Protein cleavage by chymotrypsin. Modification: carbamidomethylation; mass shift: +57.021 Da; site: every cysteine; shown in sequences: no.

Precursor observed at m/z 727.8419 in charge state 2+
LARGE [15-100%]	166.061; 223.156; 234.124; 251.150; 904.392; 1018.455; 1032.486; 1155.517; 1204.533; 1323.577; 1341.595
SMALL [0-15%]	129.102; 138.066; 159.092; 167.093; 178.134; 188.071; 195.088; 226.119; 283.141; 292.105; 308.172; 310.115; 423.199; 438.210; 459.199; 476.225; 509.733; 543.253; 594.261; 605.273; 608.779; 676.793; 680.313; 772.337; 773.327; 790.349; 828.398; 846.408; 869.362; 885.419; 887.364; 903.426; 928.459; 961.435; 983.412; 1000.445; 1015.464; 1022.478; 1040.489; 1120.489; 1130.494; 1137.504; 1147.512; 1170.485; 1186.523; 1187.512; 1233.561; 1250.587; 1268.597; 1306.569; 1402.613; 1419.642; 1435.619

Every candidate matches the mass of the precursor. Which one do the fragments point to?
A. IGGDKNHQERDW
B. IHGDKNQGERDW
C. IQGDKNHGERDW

Option B. b and y ions matched in the spectrum: 4 for A, 12 for B and 4 for C.

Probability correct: 99%
Annotation:
476.225  y3
605.273  y4
790.349  y6
904.392  y7
1032.486  y8
1147.512  y9
1204.533  y10
1341.595  y11
251.150  b2
308.172  b3
423.199  b4
1250.587  b11
459.199  y3-17
772.337  y6-18
773.327  y6-17
887.364  y7-17
1015.464  y8-17
1130.494  y9-17
1186.523  y10-18
1187.512  y10-17
594.261  y10-17^2+
1323.577  y11-18
1233.561  b11-17
223.156  a2
167.093  HG-28 internal
195.088  HG internal
310.115  HGD internal
438.210  HGDK internal
159.092  imm(W)